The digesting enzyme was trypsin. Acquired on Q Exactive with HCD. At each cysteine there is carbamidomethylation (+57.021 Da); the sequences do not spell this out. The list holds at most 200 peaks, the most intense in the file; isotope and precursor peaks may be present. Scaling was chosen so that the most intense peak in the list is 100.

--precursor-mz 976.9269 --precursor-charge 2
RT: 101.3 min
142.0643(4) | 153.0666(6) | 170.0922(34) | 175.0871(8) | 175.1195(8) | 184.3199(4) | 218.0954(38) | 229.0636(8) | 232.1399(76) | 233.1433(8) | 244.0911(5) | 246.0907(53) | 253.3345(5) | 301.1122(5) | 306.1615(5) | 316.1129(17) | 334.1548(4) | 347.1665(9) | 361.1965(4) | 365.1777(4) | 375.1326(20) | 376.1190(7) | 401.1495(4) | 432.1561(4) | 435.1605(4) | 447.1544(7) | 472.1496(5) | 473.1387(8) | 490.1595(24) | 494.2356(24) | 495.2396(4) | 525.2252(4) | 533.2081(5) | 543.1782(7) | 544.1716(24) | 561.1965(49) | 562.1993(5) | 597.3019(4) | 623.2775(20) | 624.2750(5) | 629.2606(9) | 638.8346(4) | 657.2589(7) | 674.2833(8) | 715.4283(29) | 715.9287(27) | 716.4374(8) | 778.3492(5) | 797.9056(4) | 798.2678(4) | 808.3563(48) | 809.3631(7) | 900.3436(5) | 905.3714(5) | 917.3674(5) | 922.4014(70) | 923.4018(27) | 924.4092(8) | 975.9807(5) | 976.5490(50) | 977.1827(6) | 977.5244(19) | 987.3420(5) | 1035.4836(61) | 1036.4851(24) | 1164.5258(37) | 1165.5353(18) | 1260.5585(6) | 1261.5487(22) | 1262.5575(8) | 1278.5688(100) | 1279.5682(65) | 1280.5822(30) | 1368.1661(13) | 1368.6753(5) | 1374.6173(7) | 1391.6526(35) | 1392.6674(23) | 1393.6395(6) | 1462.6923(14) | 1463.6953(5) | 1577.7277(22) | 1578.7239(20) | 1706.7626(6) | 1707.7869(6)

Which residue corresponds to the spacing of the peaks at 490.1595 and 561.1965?
Here the gap is 71.0370, a match for alanine (A) with its residue mass of 71.0371.

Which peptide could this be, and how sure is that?
NMEDAINELDGQEFDGR
Assignment confidence: 90%
Other possibilities: n/a

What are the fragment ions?
175.1195 → y1
232.1399 → y2
347.1665 → y3
494.2356 → y4
623.2775 → y5
808.3563 → y7
246.0907 → b2
375.1326 → b3
490.1595 → b4
561.1965 → b5
674.2833 → b6
917.3674 → b8
905.3714 → y8-H2O
1261.5487 → y11-H2O
1374.6173 → y12-H2O
229.0636 → b2-NH3
472.1496 → b4-H2O
544.1716 → b5-NH3
657.2589 → b6-NH3
900.3436 → b8-NH3
218.0954 → a2
244.0911 → int NE
301.1122 → int DGQ
316.1129 → int EDA
376.1190 → int MED
447.1544 → int MEDA
233.1433 → y2 isotope
495.2396 → y4 isotope
562.1993 → b5 isotope
624.2750 → y5 isotope
809.3631 → y7 isotope
1262.5575 → y11-H2O isotope

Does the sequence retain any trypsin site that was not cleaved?
Missed cleavages: none.